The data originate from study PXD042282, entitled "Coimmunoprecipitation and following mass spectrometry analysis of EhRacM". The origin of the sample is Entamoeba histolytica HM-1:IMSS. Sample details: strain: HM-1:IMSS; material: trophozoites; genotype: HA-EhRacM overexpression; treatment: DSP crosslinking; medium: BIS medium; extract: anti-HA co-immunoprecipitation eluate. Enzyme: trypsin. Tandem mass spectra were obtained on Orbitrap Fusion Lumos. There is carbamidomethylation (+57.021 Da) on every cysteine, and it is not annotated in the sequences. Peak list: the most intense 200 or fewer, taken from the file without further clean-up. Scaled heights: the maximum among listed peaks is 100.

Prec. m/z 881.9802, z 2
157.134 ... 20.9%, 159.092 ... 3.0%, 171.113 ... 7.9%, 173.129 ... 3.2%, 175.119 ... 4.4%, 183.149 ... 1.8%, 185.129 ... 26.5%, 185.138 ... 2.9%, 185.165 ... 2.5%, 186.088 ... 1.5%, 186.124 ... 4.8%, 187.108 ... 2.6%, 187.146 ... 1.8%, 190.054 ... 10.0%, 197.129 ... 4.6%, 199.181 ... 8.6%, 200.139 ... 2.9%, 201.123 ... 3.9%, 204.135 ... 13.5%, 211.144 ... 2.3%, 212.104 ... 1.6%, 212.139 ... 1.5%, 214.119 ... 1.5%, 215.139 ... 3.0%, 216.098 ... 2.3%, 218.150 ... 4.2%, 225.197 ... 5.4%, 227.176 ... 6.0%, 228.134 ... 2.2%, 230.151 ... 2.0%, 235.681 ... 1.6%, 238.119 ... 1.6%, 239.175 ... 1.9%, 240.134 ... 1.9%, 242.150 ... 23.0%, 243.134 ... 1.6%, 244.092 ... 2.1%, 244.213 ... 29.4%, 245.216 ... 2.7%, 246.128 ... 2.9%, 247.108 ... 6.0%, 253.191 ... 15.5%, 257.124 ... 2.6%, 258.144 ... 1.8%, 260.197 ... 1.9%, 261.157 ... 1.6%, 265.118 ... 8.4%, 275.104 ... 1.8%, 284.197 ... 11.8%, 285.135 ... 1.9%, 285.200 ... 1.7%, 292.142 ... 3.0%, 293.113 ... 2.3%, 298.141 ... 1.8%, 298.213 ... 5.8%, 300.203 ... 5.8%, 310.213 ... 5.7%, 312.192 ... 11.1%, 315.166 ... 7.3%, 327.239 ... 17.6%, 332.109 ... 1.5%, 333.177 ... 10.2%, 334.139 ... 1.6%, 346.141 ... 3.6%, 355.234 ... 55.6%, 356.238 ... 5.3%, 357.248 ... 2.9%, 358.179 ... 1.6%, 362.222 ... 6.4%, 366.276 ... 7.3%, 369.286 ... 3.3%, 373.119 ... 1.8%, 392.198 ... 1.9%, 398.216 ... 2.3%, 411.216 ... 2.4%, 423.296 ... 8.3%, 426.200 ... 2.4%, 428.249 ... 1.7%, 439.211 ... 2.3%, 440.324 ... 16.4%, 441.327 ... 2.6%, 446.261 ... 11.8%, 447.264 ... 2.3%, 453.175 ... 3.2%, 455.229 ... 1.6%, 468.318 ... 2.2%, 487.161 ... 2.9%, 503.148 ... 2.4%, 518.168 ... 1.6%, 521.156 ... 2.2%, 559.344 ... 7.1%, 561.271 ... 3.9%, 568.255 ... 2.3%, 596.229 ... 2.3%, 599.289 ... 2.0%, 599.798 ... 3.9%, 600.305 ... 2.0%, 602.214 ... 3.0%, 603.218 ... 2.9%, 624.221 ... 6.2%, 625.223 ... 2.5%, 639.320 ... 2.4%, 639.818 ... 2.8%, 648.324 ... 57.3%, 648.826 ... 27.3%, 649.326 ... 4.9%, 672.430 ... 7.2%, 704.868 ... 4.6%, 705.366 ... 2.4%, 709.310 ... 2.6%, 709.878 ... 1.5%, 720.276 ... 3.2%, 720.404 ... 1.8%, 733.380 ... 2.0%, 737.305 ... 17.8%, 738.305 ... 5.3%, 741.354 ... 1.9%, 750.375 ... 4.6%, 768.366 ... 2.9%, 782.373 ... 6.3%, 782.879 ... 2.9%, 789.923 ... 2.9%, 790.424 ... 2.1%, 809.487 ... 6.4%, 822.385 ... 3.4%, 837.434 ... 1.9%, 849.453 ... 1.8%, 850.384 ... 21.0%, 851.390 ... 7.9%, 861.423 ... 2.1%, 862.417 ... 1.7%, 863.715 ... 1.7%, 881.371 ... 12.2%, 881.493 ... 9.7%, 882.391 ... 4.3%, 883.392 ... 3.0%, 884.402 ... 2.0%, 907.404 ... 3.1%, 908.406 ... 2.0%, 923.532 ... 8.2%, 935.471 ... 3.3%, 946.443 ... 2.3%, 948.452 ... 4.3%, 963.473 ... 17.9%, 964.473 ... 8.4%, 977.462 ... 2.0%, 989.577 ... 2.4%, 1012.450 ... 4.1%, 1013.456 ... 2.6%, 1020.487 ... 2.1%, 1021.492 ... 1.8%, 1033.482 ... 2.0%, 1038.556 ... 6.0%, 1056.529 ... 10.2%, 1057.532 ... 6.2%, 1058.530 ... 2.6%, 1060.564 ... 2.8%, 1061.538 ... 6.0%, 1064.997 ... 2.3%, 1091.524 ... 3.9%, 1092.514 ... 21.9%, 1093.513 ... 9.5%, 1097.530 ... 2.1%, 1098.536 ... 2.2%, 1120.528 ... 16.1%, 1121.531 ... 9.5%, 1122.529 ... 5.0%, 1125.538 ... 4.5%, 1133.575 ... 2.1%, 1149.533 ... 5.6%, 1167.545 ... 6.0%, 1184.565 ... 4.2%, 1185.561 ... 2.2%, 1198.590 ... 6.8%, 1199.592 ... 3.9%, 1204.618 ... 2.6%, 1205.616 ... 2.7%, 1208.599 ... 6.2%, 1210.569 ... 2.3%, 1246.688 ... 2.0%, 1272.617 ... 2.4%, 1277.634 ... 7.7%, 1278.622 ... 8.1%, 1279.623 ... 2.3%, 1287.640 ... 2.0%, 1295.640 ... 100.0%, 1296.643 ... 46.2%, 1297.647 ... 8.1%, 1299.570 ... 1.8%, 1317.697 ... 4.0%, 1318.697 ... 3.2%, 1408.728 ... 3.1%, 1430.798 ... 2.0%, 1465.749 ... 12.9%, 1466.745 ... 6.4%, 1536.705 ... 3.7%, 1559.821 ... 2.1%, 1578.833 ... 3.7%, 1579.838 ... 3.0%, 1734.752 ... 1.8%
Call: ALLGLPCDNHLLLEGK (0.99)
Chemical formula: C78H131N21O23S | Precursor error: +0.6 ppm | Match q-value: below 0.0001 | Measured neutral mass: 1761.946 Da | Residues the ladder does not order: A1-L2, G15-K16
Interpreted peaks:
ion	m/z
a2	157.134
int(LG)	171.113
int(LP-CO)	183.149
b2	185.129
y2-H2O	186.124
y2-NH3	187.108
int(LL-CO)	199.181
y2	204.135
int(LP)	211.144
int(LE-CO)	215.139
int(LL)	227.176
int(LE)	243.134
int(LLG)	284.197
int(LLG) M+1	285.200
b3	298.213
y3-H2O	315.166
a4	327.239
y3	333.177
b4	355.234
b4 M+1	356.238
int(PCD)	373.119
y4-H2O	428.249
a5	440.324
a5 M+1	441.327
y4	446.261
y4 M+1	447.264
b5	468.318
int(PCDN)	487.161
y5	559.344
y10++	599.798
y10++ M+1	600.305
int(PCDNH)	624.221
int(PCDNH) M+1	625.223
y11-H2O++	639.320
y11-NH3++	639.818
y11++	648.324
y11++ M+1	648.826
y11++ M+2	649.326
y6	672.430
y12++	704.868
y12++ M+1	705.366
y13++	733.380
int(PCDNHL)	737.305
int(PCDNHL) M+1	738.305
y14++	789.923
y14++ M+1	790.424
y7	809.487
y8	923.532
y9	1038.556
b10	1091.524
y10	1198.590
y10 M+1	1199.592
b11	1204.618
b11 M+1	1205.616
y11-H2O	1277.634
y11-NH3	1278.622
y11-NH3 M+1	1279.623
y11	1295.640
y11 M+1	1296.643
y11 M+2	1297.647
b12	1317.697
b12 M+1	1318.697
y12	1408.728
b13	1430.798
y13	1465.749
y13 M+1	1466.745
b14	1559.821
y14	1578.833
y14 M+1	1579.838